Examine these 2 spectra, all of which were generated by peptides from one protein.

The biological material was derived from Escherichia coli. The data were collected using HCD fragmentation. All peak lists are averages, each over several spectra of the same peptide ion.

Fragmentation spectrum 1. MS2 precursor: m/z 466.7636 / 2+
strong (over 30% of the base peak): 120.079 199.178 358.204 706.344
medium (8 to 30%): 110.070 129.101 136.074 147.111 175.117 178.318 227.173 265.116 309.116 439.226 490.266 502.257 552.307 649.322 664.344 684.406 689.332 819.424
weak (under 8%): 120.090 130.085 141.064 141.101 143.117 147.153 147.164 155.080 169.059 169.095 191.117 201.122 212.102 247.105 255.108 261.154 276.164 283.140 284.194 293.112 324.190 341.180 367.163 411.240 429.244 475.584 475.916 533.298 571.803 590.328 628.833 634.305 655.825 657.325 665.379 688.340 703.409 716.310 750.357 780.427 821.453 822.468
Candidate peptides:
1) IIGFGSPNK (99%)
Labelled peaks:
- immonium F, 120.079
- y1-H2O, 129.101
- y1-NH3, 130.085
- y1, 147.111
- a2, 199.178
- PN internal, 212.102
- b2, 227.173
- y2, 261.154
- b3, 284.194
- y3-NH3, 341.180
- y3, 358.204
- y5, 502.257
- y6, 649.322
- y7-H2O, 688.340
- y7, 706.344
- y8, 819.424

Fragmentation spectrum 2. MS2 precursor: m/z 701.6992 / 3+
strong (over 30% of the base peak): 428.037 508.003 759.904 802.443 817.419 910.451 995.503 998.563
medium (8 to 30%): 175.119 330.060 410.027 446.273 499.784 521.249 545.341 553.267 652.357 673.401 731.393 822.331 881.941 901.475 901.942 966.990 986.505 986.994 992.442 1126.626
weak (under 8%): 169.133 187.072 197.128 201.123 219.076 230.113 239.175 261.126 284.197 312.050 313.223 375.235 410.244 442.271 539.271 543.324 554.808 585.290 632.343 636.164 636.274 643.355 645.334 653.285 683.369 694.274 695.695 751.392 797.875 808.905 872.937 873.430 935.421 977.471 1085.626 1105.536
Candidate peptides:
1) IGLGEDGPTHQPVEQVASLR (99%)
Labelled peaks:
- PV-CO internal, 169.133
- y1, 175.119
- GE internal, 187.072
- PV internal, 197.128
- SL internal, 201.123
- b3, 284.197
- y3, 375.235
- y4, 446.273
- y9++, 499.784
- y5, 545.341
- b11++, 553.267
- y10-H2O++, 554.808
- b6, 585.290
- y11++, 632.343
- y6, 673.401
- precursor-H2O+++, 695.695
- y13++, 731.393
- y14-NH3++, 751.392
- y14++, 759.904
- y7, 802.443
- y15-NH3++, 808.905
- y15++, 817.419
- y16-H2O++, 872.937
- y16-NH3++, 873.430
- y16++, 881.941
- y17-NH3++, 901.942
- y17++, 910.451
- y18++, 966.990
- b10, 977.471
- y19-H2O++, 986.505
- y19-NH3++, 986.994
- y19++, 995.503
- y9, 998.563
- b11, 1105.536
- y10, 1126.626

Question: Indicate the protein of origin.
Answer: Transketolase 1 (tktA, P27302).

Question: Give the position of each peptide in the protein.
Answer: IIGFGSPNK (246-254), IGLGEDGPTHQPVEQVASLR (464-483).

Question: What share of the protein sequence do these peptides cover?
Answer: The sequence coverage is 29 of 663 residues, equal to 4%.